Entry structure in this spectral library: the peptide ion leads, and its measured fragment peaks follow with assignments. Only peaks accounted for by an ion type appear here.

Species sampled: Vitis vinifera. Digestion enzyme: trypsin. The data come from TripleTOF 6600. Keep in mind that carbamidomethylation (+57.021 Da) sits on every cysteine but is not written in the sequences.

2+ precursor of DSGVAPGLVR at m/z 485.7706
129.102=0.067 internal-GV-CO
155.079=0.016 internal-PG
157.096=0.026 internal-GV
175.071=0.116 a2
175.119=0.022 y1
185.055=0.089 b2-H2O
203.065=0.067 b2
226.120=0.013 internal-APG
228.133=0.020 internal-GVA
242.076=0.236 b3-H2O
243.076=0.012 b3-H2O M+1
244.128=0.030 internal-SGV
260.087=0.203 b3
268.165=0.015 internal-VAP
271.176=0.079 y5^2
274.187=0.015 y2
306.694=0.033 y6^2
315.163=0.013 internal-SGVA
331.159=0.171 a4
341.144=0.026 b4-H2O
359.155=0.164 b4
402.196=0.029 a5
412.182=0.022 b5-H2O
430.192=0.075 b5
444.291=0.031 y4
476.764=0.022 p-H2O^2
524.316=0.022 y5-NH3
541.344=0.946 y5
595.354=0.016 y6-NH3
612.381=1.000 y6
711.449=0.060 y7
768.470=0.196 y8
Estimated confidence: near certain

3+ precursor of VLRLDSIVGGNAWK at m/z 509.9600
147.111=0.039 y1
157.101=0.021 internal-VG
185.168=0.021 a2
229.093=0.021 internal-GGN
300.134=0.058 internal-GGNA
316.167=0.039 y2-NH3
333.187=0.099 y2
342.699=0.021 b6^2
390.252=0.021 b7-H2O^2
399.261=0.021 b7^2
404.225=0.021 y3
501.253=0.024 y4-NH3
518.279=0.039 y4
575.309=0.094 y5
597.375=0.076 b5
598.353=0.039 b12^2
615.288=0.021 y6-NH3
632.316=1.000 y6
656.413=0.039 a6
666.383=0.129 b6-H2O
684.401=0.405 b6
685.415=0.224 b6 M+1
686.409=0.039 b6 M+2
731.373=0.397 y7
769.487=0.142 a7
779.481=0.058 b7-H2O
780.494=0.021 b7-H2O M+1
797.479=0.479 b7
844.478=0.039 y8
868.565=0.039 a8
896.566=0.021 b8
1010.614=0.021 b10
Estimated confidence: near certain

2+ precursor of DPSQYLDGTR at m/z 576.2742
136.074=0.427 Imm-Y
175.112=0.120 y1
185.094=1.000 a2
213.088=0.120 b2
282.111=0.120 b3-H2O
300.122=0.120 b3
333.182=0.812 y3
405.205=0.120 internal-QYL
410.170=0.120 b4-H2O
428.169=0.222 b4
448.217=0.325 y4
510.258=0.120 y9-NH3^2
518.752=0.222 y9^2
561.296=0.590 y5
591.229=0.120 b5
724.374=0.727 y6
835.385=0.222 y7-NH3
852.417=0.427 y7
939.467=0.427 y8
Estimated confidence: near certain

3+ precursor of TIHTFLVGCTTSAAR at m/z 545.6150
110.071=0.179 Imm-H
133.042=0.136 Imm-C(cam)
158.094=0.067 y1-NH3
175.119=0.139 y1
187.144=0.115 a2
317.197=0.203 y3
352.201=0.131 b3
357.205=0.128 b6^2
383.681=0.088 y7^2
404.224=0.901 y4
435.236=0.118 b4-H2O
435.253=0.128 b8^2
505.273=0.855 y5
582.302=0.334 b5-H2O
600.320=0.430 b5
601.316=0.187 b5 M+1
606.322=1.000 y6
695.388=0.187 b6-H2O
713.401=0.743 b6
766.347=0.310 y7
794.451=0.275 b7-H2O
812.472=0.187 b7
823.375=0.778 y8
851.497=0.088 b8-H2O
869.494=0.203 b8
1029.525=0.096 b9
Estimated confidence: near certain